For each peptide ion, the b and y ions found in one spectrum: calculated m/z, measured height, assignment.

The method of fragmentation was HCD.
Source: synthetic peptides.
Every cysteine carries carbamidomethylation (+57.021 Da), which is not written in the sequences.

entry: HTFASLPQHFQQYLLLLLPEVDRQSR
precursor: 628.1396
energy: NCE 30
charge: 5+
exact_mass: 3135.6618
mz: [175.119,239.114,273.659,329.171,329.505,380.707,386.182,390.210,457.219,474.902,493.754,510.257,529.256,544.251,546.311,550.296,566.951,583.791,606.838,647.820,657.336,663.380,711.849,719.922,752.415,776.464,793.381,827.452,849.923,857.996,882.447,906.465,963.007,986.501,1019.506]
h: [6,12,6,2,5,6,2,2,4,3,84,4,5,8,9,48,2,4,100,22,13,94,70,100,2,19,46,4,30,3,2,15,4,4,2]
annotation: ["y1","b2","y4++","b6++","y8+++","y6++","b3","y3","b4","b12+++","y8++","b9++","b13+++","b5","y4","y9++","b14+++","b10++","y10++","b11++","b6","y11++","b12++","y12++","y18+++","y13++","b13++","y20+++","b14++","y14++","b8","b15++","b16++","y8","b9"]

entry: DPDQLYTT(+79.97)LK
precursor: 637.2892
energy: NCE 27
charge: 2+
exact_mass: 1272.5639
mz: [147.113,213.087,260.197,328.114,441.211,456.173,542.259,569.257,705.322,732.320,818.406,946.465,1061.491]
h: [41,51,30,54,13,69,30,61,100,34,77,16,42]
annotation: ["y1","b2","y2","b3","y3","b4","y4","b5","y5","b6","y6","y7","y8"]

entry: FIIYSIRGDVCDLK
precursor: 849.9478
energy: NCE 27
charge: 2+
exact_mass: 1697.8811
mz: [147.113,260.197,261.160,374.244,375.224,535.254,537.307,634.323,663.330,719.872,720.353,776.414,806.371,893.524,962.472,1065.573,1075.556,1162.589,1164.641,1324.672,1325.652,1438.736,1439.699,1552.783]
h: [32,82,43,14,8,10,2,28,15,39,30,9,11,9,5,30,3,15,12,9,23,17,100,27]
annotation: ["y1","y2","b2","b3","y3","y4","b4","y5","y11++","y12++","b12++","y13++","y7","b7","y8","b9","y9","y10","b10","b11","y11","y12","b12","b13"]

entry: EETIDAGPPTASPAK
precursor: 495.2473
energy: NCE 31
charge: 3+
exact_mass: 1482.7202
mz: [147.113,218.150,259.092,315.203,336.190,360.140,384.716,402.235,574.320,588.251,671.372,716.310,768.425]
h: [28,5,14,18,19,7,91,7,12,12,100,12,12]
annotation: ["y1","y2","b2","y3","y7++","b3","y8++","y4","y6","b5","y7","b7","y8"]